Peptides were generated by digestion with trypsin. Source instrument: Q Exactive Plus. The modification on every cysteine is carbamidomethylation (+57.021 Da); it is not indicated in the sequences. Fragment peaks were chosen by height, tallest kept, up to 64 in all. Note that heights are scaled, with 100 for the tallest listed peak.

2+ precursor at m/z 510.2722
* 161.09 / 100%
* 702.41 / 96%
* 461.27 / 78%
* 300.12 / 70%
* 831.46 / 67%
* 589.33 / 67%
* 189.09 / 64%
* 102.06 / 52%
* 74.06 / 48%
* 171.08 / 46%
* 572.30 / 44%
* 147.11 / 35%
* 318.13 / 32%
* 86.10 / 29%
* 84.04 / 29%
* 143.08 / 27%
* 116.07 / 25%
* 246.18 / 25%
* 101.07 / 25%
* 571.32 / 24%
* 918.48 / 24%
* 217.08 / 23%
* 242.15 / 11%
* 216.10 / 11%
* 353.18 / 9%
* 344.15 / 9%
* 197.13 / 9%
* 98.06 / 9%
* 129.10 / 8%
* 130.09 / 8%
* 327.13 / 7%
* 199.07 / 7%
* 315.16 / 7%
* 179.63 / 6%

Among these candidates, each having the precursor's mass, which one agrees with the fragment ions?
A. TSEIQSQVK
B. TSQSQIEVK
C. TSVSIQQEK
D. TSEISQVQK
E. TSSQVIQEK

Best fit: A

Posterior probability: 0.99
Fragment annotation:
m/z 74.06: a1
m/z 84.04: imm(E-H2O)
m/z 86.10: imm(L/I)
m/z 101.07: imm(Q)
m/z 102.06: imm(E)
m/z 129.10: y1-H2O
m/z 130.09: y1-NH3
m/z 147.11: y1
m/z 161.09: a2
m/z 171.08: b2-H2O
m/z 189.09: b2
m/z 199.07: int SE-H2O
m/z 216.10: int QS
m/z 217.08: int SE
m/z 242.15: int IQ
m/z 246.18: y2
m/z 300.12: b3-H2O
m/z 315.16: int SQV
m/z 318.13: b3
m/z 344.15: int QSQ
m/z 461.27: y4
m/z 571.32: y5-H2O
m/z 572.30: y5-NH3
m/z 589.33: y5
m/z 702.41: y6
m/z 831.46: y7
m/z 918.48: y8